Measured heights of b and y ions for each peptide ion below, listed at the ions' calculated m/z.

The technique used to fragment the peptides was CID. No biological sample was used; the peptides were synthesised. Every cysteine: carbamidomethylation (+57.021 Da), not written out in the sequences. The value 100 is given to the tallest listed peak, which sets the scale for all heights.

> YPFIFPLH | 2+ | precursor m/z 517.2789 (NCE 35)
156.077 14 y1
261.123 23 b2
269.161 7 y2
366.214 21 y3
387.221 13 y6^2
408.192 18 b3
435.747 100 y7^2
626.366 24 y5
668.344 7 b5
773.434 50 y6
870.487 5 y7
878.481 23 b7

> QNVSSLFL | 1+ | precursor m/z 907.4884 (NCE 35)
279.170 3 y2
342.177 6 b3
429.209 5 b4
479.286 2 y4
516.241 7 b5
566.318 9 y5
629.325 57 b6
665.387 11 y6
776.394 100 b7

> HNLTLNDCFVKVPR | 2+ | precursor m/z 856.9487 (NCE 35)
252.109 12 b2
272.172 31 y2
365.193 9 b3
371.240 29 y3
453.255 1 y7^2
466.241 8 b4
499.335 30 y4
558.251 1 b9^2
567.790 2 y9^2
579.325 13 b5
598.404 18 y5
624.332 2 y10^2
671.832 2 b11^2
674.856 10 y11^2
693.368 12 b6
721.366 3 b12^2
731.398 19 y12^2
745.472 10 y6
769.893 2 b13^2
788.419 92 y13^2
808.395 64 b7
905.503 100 y7
968.425 4 b8
1020.530 27 y8
1115.494 9 b9
1134.572 63 y9
1214.562 25 b10
1247.656 39 y10
1342.657 24 b11
1348.704 55 y11
1441.726 20 b12
1461.788 45 y12
1538.778 2 b13
1575.831 6 y13

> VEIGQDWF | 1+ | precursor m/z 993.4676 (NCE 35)
342.202 3 b3
352.166 1 y2
399.224 1 b4
467.193 2 y3
527.282 10 b5
595.251 5 y4
642.309 29 b6
652.273 11 y5
765.357 85 y6
828.389 100 b7
894.399 7 y7

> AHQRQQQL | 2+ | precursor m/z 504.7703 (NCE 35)
209.103 57 b2
260.160 6 y2
311.164 2 b5^2
337.162 13 b3
375.194 8 b6^2
388.219 4 y3
400.722 4 y6^2
439.223 100 b7^2
469.252 35 y7^2
493.263 13 b4
621.322 10 b5
672.379 18 y5
749.380 22 b6
800.437 61 y6

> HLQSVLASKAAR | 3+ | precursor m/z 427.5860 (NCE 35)
159.100 1 y3^2
175.119 6 y1
190.108 1 b3^2
223.148 14 y4^2
233.624 2 b4^2
246.156 5 y2
251.150 27 b2
266.664 5 y5^2
283.158 6 b5^2
302.182 12 y6^2
317.193 16 y3
339.700 12 b6^2
358.724 17 y7^2
375.219 3 b7^2
379.209 7 b3
408.259 5 y8^2
418.735 100 b8^2
445.288 13 y4
451.775 7 y9^2
466.241 7 b4
515.804 37 y10^2
518.301 4 b10^2
532.320 36 y5
553.819 4 b11^2
565.309 20 b5
572.346 53 y11^2
603.357 21 y6
678.393 14 b6
716.441 9 y7
749.430 7 b7
815.510 3 y8
836.462 2 b8
902.542 1 y9

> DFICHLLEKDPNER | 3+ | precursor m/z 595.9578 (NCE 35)
175.119 2 y1
258.132 2 y4^2
263.103 19 b2
315.646 3 y5^2
376.187 5 b3
379.693 9 y6^2
418.204 2 y3
444.215 3 y7^2
500.757 9 y8^2
515.257 87 y4
536.217 1 b4
557.299 52 y9^2
578.795 5 b9^2
625.828 23 y10^2
630.284 23 y5
636.308 62 b10^2
673.276 2 b5
705.843 95 y11^2
758.379 7 y6
762.385 100 y12^2
786.360 8 b6
806.377 6 b13^2
835.920 1 y13^2
887.422 6 y7
899.444 7 b7
1000.506 2 y8
1028.487 12 b8
1156.582 1 b9

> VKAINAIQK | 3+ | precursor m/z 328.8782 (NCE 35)
147.113 14 y1
194.631 17 y3^2
206.650 1 b4^2
228.171 11 b2
230.150 25 y4^2
263.671 32 b5^2
275.171 62 y2
287.171 24 y5^2
299.208 36 b3
343.713 2 y6^2
355.732 13 b7^2
379.232 15 y7^2
388.255 100 y3
412.292 25 b4
419.761 6 b8^2
443.279 99 y8^2
459.293 78 y4
526.335 10 b5
573.336 8 y5
597.372 31 b6